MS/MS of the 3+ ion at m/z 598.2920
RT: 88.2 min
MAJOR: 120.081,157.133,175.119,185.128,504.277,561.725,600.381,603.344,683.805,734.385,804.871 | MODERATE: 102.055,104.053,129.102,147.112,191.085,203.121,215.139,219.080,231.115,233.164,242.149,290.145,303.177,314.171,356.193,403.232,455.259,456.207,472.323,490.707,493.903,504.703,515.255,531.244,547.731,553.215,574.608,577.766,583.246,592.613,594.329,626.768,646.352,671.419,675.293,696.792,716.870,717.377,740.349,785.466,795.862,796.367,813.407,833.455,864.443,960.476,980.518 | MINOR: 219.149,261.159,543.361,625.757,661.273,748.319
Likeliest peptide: AIELPDAMENAGAALIR plus a calcium ion in place of two protons (+37.947 Da), site not determined
Match probability: 90%
Lower-ranked matches: none close
Protein match: RuBisCO large subunit-binding protein subunit alpha, chloroplastic (AXG93_509s1240, A0A176WBB0)
Ion assignments: 157.133 = a_2 | 175.119 = y_1 | 804.871 = y_15²⁺ | 683.805 = y_13²⁺ | 185.128 = b_2 | 600.381 = y_6 | 102.055 = imm E | 796.367 = y_15-H2O²⁺+i | 104.053 = imm M | 795.862 = y_15-H2O²⁺ | 785.466 = y_8 | 314.171 = b_3 | 592.613 = precursor-NH3³⁺ | 740.349 = y_14²⁺ | 671.419 = y_7 | 472.323 = y_4 | 574.608 = y_16³⁺ | 493.903 = y_14³⁺ | 675.293 = y_13-NH3²⁺ | 626.768 = y_12-NH3²⁺ | 748.319 = b_7 | 543.361 = y_5

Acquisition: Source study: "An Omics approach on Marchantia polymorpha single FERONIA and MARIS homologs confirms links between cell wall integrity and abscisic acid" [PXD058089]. The sample material stems from Marchantia polymorpha. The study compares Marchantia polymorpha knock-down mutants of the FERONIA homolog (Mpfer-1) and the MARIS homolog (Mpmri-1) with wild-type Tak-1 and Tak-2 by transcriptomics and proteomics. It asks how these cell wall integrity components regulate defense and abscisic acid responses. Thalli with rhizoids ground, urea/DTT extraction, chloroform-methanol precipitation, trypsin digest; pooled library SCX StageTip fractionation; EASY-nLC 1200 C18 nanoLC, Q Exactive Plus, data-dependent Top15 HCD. Sample conditions: run type: fraction series; material: thallus with rhizoids; pooled conditions: Tak-1, Tak-2, Mpfer-1, Mpmri-1; extract: strong cation exchange fractionation; fraction: SCX fraction 7. The protease used was trypsin. Instrument used: Q Exactive Plus. Fragmentation used: HCD.